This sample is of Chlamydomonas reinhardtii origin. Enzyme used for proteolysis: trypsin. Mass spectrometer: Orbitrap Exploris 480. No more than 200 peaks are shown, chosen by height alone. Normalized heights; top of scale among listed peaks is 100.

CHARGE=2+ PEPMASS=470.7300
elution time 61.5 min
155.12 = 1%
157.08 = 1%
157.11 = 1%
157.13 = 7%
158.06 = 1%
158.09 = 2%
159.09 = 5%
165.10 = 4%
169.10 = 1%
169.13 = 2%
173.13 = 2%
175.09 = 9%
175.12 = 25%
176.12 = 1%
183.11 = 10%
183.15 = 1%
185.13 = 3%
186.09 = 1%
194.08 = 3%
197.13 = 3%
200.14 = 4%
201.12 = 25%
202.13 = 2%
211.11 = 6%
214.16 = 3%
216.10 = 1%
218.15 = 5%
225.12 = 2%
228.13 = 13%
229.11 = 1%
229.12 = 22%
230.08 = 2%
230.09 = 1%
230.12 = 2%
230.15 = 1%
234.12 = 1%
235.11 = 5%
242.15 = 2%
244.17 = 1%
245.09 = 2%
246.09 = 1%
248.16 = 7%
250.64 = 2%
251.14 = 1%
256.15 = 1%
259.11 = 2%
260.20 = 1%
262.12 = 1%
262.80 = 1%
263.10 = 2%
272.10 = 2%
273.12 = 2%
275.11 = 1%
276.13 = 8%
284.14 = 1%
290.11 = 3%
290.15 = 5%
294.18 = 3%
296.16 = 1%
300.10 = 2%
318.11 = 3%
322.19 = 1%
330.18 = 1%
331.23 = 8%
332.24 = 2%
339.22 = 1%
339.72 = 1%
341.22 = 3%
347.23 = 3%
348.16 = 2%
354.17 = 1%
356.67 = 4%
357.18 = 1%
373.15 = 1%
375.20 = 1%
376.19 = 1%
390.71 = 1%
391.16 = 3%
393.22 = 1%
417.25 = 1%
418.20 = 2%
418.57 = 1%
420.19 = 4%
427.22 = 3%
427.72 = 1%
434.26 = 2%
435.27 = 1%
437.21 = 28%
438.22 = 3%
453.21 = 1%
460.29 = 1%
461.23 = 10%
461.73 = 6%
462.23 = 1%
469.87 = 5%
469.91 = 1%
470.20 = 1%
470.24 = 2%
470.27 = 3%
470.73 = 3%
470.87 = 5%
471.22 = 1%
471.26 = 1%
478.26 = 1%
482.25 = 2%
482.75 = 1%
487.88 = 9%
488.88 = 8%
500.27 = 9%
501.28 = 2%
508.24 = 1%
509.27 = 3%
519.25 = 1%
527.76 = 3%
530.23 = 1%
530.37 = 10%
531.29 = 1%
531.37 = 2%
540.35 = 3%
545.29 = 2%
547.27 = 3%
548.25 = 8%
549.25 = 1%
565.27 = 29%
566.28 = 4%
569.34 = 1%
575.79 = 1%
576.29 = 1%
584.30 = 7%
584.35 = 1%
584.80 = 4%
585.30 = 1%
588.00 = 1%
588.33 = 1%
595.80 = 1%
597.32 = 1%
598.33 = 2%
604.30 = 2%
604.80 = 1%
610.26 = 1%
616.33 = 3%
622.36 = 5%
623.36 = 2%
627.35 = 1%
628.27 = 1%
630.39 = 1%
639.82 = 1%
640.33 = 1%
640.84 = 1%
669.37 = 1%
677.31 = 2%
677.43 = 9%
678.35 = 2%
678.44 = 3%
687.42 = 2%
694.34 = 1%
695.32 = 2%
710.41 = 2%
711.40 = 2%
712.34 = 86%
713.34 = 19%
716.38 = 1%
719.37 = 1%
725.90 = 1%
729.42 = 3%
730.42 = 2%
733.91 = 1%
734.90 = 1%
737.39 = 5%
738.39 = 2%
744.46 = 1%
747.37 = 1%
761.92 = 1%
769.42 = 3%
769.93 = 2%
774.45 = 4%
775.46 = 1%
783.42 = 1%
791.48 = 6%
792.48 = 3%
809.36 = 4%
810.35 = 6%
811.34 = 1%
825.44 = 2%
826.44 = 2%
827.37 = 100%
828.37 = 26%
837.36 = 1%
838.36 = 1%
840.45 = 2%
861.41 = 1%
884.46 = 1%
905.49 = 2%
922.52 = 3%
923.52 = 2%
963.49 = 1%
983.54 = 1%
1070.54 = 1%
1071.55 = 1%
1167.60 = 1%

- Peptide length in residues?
  7 residues in total.

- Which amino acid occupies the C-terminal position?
  Arginine, written R.

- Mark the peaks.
  175.12 y1
290.15 y2
437.21 y3
565.27 y4
712.34 y5
356.67 y5++
827.37 y6
229.12 b2
376.19 b3
157.11 y1-H2O
158.09 y1-NH3
273.12 y2-NH3
420.19 y3-NH3
547.27 y4-H2O
548.25 y4-NH3
695.32 y5-NH3
348.16 y5-NH3++
809.36 y6-H2O
810.35 y6-NH3
211.11 b2-H2O
201.12 a2
470.73 prec++
235.11 DF-CO internal
263.10 DF internal
276.13 FQ internal
391.16 DFQ internal
176.12 y1 13C
202.13 a2 13C
230.12 b2 13C
357.18 y5++ 13C
438.22 y3 13C
549.25 y4-NH3 13C
566.28 y4 13C
713.34 y5 13C
811.34 y6-NH3 13C
828.37 y6 13C

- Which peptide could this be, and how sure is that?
  IDFQFDR 99%

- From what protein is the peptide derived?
  Plastid lipid-associated protein/fibrillin conserved domain-containing protein (CHLRE_03g176350v5, A0A2K3DXF5), residues 215 to 221.